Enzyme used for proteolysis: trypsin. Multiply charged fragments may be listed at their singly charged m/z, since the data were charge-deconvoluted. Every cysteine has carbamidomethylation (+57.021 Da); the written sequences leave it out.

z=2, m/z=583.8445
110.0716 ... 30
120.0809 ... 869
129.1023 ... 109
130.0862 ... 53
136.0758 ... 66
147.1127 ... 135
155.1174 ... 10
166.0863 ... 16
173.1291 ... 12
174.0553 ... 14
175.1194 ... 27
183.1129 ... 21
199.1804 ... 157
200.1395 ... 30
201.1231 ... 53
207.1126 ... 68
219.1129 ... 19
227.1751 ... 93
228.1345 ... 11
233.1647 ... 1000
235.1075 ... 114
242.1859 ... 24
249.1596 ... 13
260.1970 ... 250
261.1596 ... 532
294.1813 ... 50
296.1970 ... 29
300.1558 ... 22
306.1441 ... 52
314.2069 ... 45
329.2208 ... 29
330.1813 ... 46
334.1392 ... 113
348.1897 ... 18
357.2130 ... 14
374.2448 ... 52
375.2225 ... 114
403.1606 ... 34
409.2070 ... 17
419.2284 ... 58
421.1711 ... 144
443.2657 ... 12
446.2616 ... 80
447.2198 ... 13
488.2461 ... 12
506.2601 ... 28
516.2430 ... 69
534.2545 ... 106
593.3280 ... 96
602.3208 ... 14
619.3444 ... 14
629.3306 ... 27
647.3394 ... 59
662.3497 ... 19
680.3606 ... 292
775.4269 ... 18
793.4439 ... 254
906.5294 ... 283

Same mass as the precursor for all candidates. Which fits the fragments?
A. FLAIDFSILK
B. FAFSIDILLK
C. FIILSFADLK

Choice C, FIILSFADLK.

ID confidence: firm, 99%
What each peak is:
m/z 120.0809: F immonium
m/z 129.1023: y1-H2O
m/z 130.0862: y1-NH3
m/z 147.1127: y1
m/z 173.1291: int. LS-CO
m/z 183.1129: int. LS-H2O
m/z 199.1804: int. II-CO
m/z 201.1231: int. LS
m/z 207.1126: int. SF-CO
m/z 219.1129: int. FA
m/z 227.1751: int. II
m/z 233.1647: a2
m/z 235.1075: int. SF
m/z 242.1859: y2-H2O
m/z 260.1970: y2
m/z 261.1596: b2
m/z 296.1970: int. ILS-H2O
m/z 300.1558: int. ADL
m/z 306.1441: int. SFA
m/z 314.2069: int. ILS
m/z 330.1813: int. LSF-H2O
m/z 334.1392: int. FAD
m/z 348.1897: int. LSF
m/z 357.2130: y3-H2O
m/z 374.2448: b3
m/z 375.2225: y3
m/z 419.2284: int. LSFA
m/z 421.1711: int. SFAD
m/z 446.2616: y4
m/z 593.3280: y5
m/z 662.3497: y6-H2O
m/z 680.3606: y6
m/z 775.4269: y7-H2O
m/z 793.4439: y7
m/z 906.5294: y8